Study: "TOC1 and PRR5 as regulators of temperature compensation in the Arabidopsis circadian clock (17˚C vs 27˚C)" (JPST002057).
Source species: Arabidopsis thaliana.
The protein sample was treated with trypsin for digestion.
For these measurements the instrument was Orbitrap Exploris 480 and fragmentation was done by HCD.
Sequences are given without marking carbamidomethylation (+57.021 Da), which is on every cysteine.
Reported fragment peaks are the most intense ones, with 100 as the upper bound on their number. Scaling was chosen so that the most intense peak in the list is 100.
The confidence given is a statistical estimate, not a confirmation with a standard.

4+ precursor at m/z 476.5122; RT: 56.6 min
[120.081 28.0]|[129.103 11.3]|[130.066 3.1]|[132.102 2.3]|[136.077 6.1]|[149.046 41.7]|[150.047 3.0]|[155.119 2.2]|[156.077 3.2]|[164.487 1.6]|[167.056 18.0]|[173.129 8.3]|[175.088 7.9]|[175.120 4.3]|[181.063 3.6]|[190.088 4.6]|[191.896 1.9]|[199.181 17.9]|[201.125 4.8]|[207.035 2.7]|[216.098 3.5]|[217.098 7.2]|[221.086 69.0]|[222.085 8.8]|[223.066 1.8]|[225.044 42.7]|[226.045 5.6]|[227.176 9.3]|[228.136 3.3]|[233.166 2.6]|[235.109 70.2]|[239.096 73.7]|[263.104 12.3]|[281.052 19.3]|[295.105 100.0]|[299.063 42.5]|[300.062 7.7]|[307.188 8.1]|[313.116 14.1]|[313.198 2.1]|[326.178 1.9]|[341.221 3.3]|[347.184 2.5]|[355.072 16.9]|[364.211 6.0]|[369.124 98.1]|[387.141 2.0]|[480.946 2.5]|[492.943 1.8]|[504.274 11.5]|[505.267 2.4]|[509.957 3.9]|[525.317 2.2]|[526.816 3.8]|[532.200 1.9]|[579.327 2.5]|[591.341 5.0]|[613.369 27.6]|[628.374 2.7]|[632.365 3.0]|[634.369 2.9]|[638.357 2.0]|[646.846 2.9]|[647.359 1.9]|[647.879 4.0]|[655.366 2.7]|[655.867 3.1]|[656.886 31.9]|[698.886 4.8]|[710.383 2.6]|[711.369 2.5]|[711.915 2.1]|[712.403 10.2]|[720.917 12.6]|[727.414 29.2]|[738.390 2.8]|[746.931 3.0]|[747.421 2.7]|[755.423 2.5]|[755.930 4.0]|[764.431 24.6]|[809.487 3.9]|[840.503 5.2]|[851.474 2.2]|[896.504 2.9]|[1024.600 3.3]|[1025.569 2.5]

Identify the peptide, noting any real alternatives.
DFLSQGVRPSALKKDEL (99%)

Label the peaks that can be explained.
132.102 (y1), 504.274 (y4), 632.365 (y5), 628.374 (y11(2+)), 656.886 (y12(2+)), 720.917 (y13(2+)), 480.946 (y13(3+)), 263.104 (b2), 764.431 (b14(2+)), 509.957 (b14(3+)), 647.879 (y12-H2O(2+)), 711.915 (y13-H2O(2+)), 712.403 (y13-NH3(2+)), 755.930 (b14-NH3(2+)), 235.109 (a2), 313.198 (int(GVR)), 120.081 (imm. F)

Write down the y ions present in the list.
y1, y4, y5, y11, y12 and y13.